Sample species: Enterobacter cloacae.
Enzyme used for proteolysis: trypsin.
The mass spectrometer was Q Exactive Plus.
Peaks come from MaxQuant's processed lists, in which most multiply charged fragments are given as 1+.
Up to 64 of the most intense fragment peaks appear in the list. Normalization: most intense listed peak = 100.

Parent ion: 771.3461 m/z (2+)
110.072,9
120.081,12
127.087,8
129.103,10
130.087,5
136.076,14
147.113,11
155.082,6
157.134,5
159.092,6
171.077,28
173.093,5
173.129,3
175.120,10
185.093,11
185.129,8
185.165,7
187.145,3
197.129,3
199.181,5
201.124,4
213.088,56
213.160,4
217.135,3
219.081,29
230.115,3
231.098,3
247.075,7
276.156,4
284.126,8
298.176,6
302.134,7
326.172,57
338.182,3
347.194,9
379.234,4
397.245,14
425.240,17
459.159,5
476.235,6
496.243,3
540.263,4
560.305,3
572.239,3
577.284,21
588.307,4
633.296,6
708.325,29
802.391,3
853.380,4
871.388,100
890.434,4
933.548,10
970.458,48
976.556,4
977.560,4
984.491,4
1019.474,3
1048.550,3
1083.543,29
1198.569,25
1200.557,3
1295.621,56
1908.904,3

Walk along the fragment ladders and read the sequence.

Neutral precursor mass: 1540.678 Da, from m/z 771.3461 at charge 2+.

Take water plus a proton (19.018) as the start and read the y series from the C-terminus:
y1 147.113: +128.095 = K
y2 276.156: +129.043 = E
y3 347.194: +71.038 = A
y4 476.235: +129.041 = E
y5 577.284: +101.049 = T
y6 708.325: +131.041 = M
y7 871.388: +163.063 = Y
y8 970.458: +99.070 = V
y9 1083.543: +113.085 = L/I
y10 1198.569: +115.026 = D
y11 1295.621: +97.052 = P
What remains between the final y ion and the whole peptide (MH+)? 246.06 = maybe D + M; order not shown

b series | from N-terminus | start H+ (1.007):
b2 247.075: +246.068 = maybe D + M; order not shown
b4 459.159: +212.084 = maybe D + P; order not shown
b5 572.239: +113.080 = L/I

The steps fix [gap 246.068]PDLVYMTEAEK, where a mass stands for residues that they leave open. Read L as L or I.

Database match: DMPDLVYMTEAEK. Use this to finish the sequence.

DM accounts for the 246.068 gap (calc. 246.067).
The whole peptide comes to 1540.679 Da, against 1540.678 measured.

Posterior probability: 99%
Ion assignments: 871.388 -> y7; 326.172 -> int. PDL; 1295.621 -> y11; 213.088 -> int. PD; 970.458 -> y8; 708.325 -> y6; 219.081 -> a2; 1083.543 -> y9; 1198.569 -> y10; 577.284 -> y5; 425.240 -> int. PDLV; 136.076 -> imm Y; 147.113 -> y1; 185.093 -> int. PD-CO; 129.103 -> y1-H2O; 347.194 -> y3; 284.126 -> int. TEA-H2O; 247.075 -> b2; 185.165 -> int. LV-CO; 302.134 -> int. TEA; 476.235 -> y4; 130.087 -> y1-NH3; 459.159 -> b4; 213.160 -> int. LV; 588.307 -> int. PDLVY; 853.380 -> y7-H2O; 276.156 -> y2; 572.239 -> b5; 231.098 -> int. TE